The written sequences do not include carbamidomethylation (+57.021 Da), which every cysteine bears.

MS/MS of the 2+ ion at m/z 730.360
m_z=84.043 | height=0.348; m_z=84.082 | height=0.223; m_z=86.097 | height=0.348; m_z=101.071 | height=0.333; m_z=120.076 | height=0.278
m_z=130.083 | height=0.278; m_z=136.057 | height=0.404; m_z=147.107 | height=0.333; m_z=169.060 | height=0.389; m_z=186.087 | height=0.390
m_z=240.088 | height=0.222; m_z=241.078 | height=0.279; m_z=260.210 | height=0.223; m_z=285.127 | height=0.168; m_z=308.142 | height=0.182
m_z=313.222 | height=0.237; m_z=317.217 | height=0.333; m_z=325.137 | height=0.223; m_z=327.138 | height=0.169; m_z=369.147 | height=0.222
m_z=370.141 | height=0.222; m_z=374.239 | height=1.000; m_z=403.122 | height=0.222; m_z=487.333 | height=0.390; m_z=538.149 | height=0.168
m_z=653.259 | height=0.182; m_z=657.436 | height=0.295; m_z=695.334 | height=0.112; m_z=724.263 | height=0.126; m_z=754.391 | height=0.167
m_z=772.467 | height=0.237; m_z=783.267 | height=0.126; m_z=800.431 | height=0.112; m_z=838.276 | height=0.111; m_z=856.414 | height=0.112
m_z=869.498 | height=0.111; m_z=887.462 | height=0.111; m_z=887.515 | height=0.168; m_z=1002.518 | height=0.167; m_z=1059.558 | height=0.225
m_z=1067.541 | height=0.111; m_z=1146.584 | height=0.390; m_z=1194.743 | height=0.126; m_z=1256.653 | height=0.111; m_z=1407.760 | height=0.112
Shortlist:
  GQQSGDDDGLLGGLK - confident, 99%
Monoisotopic mass: 1458.6951 Da | Matched intensity: 45% | Bonds covered: 9 of 14 | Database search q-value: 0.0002 | Order taken from the database: G1-Q2, G9-L10, G13-K15
Peak identities: 84.082 is imm(K-NH3), 86.097 is imm(L/I), 101.071 is imm(Q), 169.060 is b2-NH3, 186.087 is b2, 317.217 is y3, 374.239 is y4, 487.333 is y5, 657.436 is y7, 772.467 is y8, 869.498 is y9-H2O, 1002.518 is y10, 1059.558 is y11, 1146.584 is y12

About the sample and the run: The sample was taken from Klebsiella pneumoniae. Conditions of this sample: extract: phosphopeptide enrichment. The proteins underwent trypsin digestion. Data were collected on TripleTOF 5600.